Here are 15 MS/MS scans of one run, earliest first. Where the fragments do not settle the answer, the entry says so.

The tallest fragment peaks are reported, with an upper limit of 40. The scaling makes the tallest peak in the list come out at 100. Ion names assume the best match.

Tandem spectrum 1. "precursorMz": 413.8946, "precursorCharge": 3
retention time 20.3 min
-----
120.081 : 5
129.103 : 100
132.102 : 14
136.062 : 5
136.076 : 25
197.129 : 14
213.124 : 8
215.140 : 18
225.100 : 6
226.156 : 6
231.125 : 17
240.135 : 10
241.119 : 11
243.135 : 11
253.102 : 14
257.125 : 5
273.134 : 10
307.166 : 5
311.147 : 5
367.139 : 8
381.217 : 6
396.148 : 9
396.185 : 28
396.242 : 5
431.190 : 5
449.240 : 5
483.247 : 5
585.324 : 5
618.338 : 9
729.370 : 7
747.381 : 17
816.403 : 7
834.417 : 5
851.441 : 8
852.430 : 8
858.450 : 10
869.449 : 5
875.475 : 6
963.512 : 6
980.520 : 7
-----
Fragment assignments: 132.102 = y1; 869.449 = y7; 980.520 = b8; 243.135 = y2-17; 851.441 = y7-18; 852.430 = y7-17; 240.135 = b2-18; 241.119 = b2-17; 483.247 = b4-17; 875.475 = b7-18
Candidate sequences:
1. KELEQKHSQL [90%]
Mass error: +0.1 ppm
Explained intensity: 18%
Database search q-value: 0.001

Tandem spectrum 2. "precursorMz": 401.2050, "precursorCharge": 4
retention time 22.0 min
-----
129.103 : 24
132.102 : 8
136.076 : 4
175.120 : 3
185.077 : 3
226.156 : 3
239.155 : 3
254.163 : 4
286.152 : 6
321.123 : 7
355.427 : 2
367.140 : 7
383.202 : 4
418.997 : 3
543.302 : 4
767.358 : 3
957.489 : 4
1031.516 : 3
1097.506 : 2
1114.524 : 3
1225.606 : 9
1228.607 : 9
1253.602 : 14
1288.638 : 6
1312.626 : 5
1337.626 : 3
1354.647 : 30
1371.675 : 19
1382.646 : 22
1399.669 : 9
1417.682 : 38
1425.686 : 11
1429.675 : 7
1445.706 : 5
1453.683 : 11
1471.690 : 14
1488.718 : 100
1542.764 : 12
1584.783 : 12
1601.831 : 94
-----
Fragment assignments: 132.102 = y1; 1031.516 = y8; 1445.706 = y11; 286.152 = b2; 1114.524 = b8; 1399.669 = b10; 1097.506 = b8-17; 1253.602 = b9-17; 1382.646 = b10-17; 1453.683 = b11-17; 1371.675 = a10
Candidate sequences:
1. REREEREEREAL [90%]
2. REEREEREALER [10%]
Another sequence also explains some of the peaks.
Mass error: -0.5 ppm
Explained intensity: 19%
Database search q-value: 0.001

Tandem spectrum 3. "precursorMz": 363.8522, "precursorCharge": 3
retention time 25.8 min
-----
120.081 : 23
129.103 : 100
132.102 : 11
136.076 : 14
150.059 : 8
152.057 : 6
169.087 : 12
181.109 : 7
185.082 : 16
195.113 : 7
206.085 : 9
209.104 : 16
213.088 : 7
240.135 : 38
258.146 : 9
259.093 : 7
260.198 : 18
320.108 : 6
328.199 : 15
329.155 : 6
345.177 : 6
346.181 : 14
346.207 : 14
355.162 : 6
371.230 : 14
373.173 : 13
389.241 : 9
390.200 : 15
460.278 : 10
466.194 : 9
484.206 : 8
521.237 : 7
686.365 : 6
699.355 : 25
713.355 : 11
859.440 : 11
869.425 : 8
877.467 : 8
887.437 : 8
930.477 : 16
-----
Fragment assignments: 132.102 = y1; 260.198 = y2; 389.241 = y3; 460.278 = y4; 258.146 = b2; 373.173 = b3; 371.230 = y3-18; 240.135 = b2-18; 355.162 = b3-18; 484.206 = b4-17; 345.177 = a3
Candidate sequences:
1. KEDQEAEKL [99%]
Mass error: -0.2 ppm
Explained intensity: 26%
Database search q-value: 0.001

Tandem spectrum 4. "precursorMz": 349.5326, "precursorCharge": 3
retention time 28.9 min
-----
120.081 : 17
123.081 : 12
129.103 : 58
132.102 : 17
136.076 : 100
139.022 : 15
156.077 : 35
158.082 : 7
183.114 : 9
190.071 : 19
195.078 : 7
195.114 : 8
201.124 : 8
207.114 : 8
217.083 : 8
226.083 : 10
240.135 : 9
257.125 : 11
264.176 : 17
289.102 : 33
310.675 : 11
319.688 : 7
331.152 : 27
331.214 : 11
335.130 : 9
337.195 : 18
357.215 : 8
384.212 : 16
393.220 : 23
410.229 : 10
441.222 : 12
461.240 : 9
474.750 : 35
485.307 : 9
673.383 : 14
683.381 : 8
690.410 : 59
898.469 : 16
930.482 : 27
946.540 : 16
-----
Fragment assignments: 132.102 = y1; 485.307 = b4; 673.383 = b6; 337.195 = b6(2+); 240.135 = b2-18; 898.469 = b8-17
Candidate sequences:
1. KEKVSTQNL [90%]
Mass error: -0.8 ppm
Explained intensity: 11%
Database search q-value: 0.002

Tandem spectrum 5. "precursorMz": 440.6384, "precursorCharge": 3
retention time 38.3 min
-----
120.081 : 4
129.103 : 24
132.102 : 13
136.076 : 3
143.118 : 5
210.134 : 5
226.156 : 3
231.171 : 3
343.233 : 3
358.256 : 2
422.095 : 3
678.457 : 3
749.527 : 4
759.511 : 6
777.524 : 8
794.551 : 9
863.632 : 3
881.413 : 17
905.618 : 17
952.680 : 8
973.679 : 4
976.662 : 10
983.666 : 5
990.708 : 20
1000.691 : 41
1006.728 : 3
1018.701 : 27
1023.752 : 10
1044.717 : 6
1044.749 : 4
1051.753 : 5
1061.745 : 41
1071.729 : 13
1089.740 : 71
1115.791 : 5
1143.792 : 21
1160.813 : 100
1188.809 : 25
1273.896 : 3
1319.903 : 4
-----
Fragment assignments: 132.102 = y1; 231.171 = y2; 678.457 = b5; 777.524 = b6; 905.618 = b7; 1018.701 = b8; 1089.740 = b9; 1188.809 = b10; 759.511 = b6-18; 1000.691 = b8-18; 1071.729 = b9-18; 749.527 = a6; 990.708 = a8; 1061.745 = a9; 1160.813 = a10; 1319.903 = parent
Candidate sequences:
1. HKRKKVKLAVL [99%]
Mass error: +0.7 ppm
Explained intensity: 70%
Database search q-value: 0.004

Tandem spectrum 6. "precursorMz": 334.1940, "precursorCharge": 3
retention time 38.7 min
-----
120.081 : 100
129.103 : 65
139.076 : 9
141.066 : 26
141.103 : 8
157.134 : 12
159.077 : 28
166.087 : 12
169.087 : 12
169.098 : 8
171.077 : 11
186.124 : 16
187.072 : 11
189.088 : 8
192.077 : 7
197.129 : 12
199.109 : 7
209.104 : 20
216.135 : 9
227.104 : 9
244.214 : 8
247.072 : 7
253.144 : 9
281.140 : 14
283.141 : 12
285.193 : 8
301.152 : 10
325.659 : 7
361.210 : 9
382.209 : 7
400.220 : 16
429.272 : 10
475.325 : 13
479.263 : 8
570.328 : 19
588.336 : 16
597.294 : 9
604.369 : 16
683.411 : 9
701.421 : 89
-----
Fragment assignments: 475.325 = y4; 604.369 = y5; 701.421 = y6; 187.072 = b2; 683.411 = y6-18; 159.077 = a2; 570.328 = internal PEKSK
Candidate sequences:
1. GELPEKSKL [99%]
Mass error: +0.1 ppm
Explained intensity: 27%
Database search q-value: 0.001

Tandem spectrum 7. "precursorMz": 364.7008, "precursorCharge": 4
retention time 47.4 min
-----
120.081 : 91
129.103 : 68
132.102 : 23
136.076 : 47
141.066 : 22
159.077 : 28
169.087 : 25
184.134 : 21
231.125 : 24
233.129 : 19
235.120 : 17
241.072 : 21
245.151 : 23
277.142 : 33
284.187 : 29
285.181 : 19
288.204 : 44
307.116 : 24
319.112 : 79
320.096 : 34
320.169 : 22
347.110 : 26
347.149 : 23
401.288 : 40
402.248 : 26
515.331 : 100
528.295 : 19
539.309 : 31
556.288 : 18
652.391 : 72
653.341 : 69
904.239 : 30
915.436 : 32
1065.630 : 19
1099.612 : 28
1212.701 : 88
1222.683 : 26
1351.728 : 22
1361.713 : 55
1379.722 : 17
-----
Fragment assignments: 132.102 = y1; 288.204 = y2; 401.288 = y3; 515.331 = y4; 652.391 = y5; 1065.630 = y8; 1212.701 = y9; 120.081 = imm F
Candidate sequences:
1. NEFREKHNIRL [99%]
Mass error: -0.1 ppm
Explained intensity: 33%
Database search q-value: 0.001

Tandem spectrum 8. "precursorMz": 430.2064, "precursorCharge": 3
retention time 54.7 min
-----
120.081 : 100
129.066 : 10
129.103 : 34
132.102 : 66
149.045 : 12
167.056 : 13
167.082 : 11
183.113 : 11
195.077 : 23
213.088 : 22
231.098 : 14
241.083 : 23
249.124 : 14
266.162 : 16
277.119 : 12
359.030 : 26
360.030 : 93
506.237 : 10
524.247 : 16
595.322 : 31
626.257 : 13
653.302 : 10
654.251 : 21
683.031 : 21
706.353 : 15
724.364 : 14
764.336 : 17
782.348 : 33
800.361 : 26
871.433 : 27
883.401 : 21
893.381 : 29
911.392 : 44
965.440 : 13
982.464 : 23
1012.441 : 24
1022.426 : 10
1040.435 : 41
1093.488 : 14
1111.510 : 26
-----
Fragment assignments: 132.102 = y1; 800.361 = b6; 241.083 = b2-18; 654.251 = b5-18; 782.348 = b6-18; 911.392 = b7-18; 1040.435 = b8-18; 231.098 = a2; 524.247 = internal EHKE; 120.081 = imm F
Candidate sequences:
1. EEFEHKEEVL [60%]

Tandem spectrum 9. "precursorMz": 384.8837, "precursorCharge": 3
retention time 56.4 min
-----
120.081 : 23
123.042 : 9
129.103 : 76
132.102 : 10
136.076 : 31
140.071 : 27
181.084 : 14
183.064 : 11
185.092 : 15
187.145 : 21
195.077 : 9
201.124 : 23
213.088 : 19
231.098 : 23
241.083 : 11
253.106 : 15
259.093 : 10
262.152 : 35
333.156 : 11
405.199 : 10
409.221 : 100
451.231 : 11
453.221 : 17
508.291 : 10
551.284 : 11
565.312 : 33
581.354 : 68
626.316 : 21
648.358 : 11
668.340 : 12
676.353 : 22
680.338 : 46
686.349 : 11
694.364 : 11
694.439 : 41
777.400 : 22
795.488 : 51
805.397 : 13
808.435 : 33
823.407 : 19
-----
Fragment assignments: 132.102 = y1; 581.354 = y5; 694.439 = y6; 795.488 = y7; 453.221 = b8-17(2+); 201.124 = a2
Candidate sequences:
1. VEETIGRHVL [90%]
Mass error: -0.5 ppm
Explained intensity: 22%
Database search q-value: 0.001

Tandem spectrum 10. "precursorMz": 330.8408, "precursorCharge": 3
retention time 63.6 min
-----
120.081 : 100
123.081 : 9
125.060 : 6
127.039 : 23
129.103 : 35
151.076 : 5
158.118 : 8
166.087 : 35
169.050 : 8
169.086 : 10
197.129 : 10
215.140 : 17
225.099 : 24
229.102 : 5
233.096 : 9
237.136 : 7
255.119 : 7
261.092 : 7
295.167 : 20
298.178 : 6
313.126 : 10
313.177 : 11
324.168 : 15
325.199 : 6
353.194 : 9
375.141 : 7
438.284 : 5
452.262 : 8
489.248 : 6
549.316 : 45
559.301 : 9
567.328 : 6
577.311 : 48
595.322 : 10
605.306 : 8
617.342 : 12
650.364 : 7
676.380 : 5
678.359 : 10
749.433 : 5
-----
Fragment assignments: 166.087 = y1; 489.248 = y4; 617.342 = y5; 261.092 = b2; 233.096 = a2; 324.168 = internal SHV; 353.194 = internal KSH; 452.262 = internal KSHV; 120.081 = imm F
Candidate sequences:
1. MEIKSHVF [98%]
Mass error: +0.1 ppm
Explained intensity: 34%
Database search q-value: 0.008

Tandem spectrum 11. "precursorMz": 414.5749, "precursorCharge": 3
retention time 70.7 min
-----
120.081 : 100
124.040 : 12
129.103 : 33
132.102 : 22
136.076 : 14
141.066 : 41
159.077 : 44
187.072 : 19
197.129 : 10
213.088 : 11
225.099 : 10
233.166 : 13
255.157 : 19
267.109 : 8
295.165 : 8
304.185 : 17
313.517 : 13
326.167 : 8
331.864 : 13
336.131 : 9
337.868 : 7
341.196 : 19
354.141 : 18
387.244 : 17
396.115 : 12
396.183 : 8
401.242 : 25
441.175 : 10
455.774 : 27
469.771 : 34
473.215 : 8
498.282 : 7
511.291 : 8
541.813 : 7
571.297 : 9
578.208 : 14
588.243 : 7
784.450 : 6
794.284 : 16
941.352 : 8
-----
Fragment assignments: 132.102 = y1; 304.185 = y3; 295.165 = b4(2+); 401.242 = b6(2+); 469.771 = b7(2+); 784.450 = b6-17; 511.291 = b8-18(2+); 120.081 = imm F
Candidate sequences:
1. REFRVLHTAL [90%]
Mass error: -0.9 ppm
Explained intensity: 32%
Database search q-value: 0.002

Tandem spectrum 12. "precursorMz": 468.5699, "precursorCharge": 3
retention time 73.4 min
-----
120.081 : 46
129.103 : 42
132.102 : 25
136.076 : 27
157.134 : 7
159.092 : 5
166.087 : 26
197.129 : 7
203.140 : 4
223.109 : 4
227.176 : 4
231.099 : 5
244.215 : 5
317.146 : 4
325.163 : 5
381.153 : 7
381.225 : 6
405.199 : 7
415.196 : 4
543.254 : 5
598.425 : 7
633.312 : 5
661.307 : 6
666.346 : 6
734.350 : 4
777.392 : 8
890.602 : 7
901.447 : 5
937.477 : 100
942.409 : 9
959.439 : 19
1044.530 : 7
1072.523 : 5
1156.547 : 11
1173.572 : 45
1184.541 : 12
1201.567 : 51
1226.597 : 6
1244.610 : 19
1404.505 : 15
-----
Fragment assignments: 132.102 = y1; 203.140 = y2; 415.196 = b3; 543.254 = b4; 959.439 = b7; 1072.523 = b8; 1201.567 = b9; 942.409 = b7-17; 1184.541 = b9-17; 1044.530 = a8; 1173.572 = a9
Candidate sequences:
1. REEQMERLEAL [99%]
Mass error: +0.3 ppm
Explained intensity: 31%
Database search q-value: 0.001

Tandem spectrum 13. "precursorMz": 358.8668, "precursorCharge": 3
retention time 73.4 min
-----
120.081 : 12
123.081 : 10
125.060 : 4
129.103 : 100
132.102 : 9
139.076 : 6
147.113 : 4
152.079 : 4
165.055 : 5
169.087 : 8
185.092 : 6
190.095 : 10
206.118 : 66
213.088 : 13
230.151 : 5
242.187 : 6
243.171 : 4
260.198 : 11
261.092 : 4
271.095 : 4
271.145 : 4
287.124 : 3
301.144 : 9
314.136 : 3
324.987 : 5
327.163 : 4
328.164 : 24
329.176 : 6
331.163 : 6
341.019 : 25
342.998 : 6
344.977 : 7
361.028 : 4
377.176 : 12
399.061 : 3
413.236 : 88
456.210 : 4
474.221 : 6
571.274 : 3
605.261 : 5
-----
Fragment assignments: 132.102 = y1; 260.198 = y2; 213.088 = b2; 314.136 = b3; 571.274 = b5; 242.187 = y2-18; 243.171 = y2-17; 185.092 = a2
Candidate sequences:
1. PDTKEMLKL [90%]
Mass error: -0.5 ppm
Explained intensity: 11%
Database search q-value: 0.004

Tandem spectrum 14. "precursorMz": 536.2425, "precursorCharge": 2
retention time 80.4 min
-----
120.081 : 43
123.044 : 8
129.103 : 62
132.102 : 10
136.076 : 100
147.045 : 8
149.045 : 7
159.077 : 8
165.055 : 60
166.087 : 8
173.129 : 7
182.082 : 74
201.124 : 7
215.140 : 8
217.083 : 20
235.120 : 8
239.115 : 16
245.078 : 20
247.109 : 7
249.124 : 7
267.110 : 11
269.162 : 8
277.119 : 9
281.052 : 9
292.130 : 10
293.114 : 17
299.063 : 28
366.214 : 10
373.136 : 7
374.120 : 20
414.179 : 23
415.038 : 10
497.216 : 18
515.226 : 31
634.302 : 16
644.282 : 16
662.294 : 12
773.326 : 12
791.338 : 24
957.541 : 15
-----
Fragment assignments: 182.082 = y1; 277.119 = b2; 414.179 = b3; 515.226 = b4; 662.294 = b5; 791.338 = b6; 497.216 = b4-18; 644.282 = b5-18; 773.326 = b6-18; 249.124 = a2; 634.302 = a5; 239.115 = internal HT; 267.110 = internal EH; 120.081 = imm F; 136.076 = imm Y
Candidate sequences:
1. FEHTFEVY [99%]
Mass error: -0.4 ppm
Explained intensity: 52%
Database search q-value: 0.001

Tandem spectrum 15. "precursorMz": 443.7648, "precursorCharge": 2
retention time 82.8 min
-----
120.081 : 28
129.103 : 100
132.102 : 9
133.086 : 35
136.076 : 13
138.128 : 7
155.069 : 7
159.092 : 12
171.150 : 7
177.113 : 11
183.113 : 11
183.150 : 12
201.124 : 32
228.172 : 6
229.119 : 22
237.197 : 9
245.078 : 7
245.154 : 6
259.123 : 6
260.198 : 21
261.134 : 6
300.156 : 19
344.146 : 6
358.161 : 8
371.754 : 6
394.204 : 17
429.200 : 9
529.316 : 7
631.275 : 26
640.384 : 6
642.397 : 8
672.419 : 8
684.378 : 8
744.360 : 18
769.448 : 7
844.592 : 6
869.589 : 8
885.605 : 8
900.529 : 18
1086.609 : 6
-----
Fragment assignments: 132.102 = y1; 260.198 = y2; 229.119 = b2; 344.146 = b3; 769.448 = y7-18; 201.124 = a2
Candidate sequences:
1. VEDGILKL [25%]
2. VEDVLAKL [15%]
3. VEDLAVKL [15%]
4. VEAVVEKL [10%]
Another sequence also explains some of the peaks.

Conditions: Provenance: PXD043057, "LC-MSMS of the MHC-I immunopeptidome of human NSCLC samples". Biological source: Homo sapiens. Sample details: material: lung tumor tissue; clinical group: non-small cell lung carcinoma; extract: MHC class I immunoprecipitation (W6/32), eluted peptides. Enzyme: none (no digestion step). The spectra were recorded on orbitrap.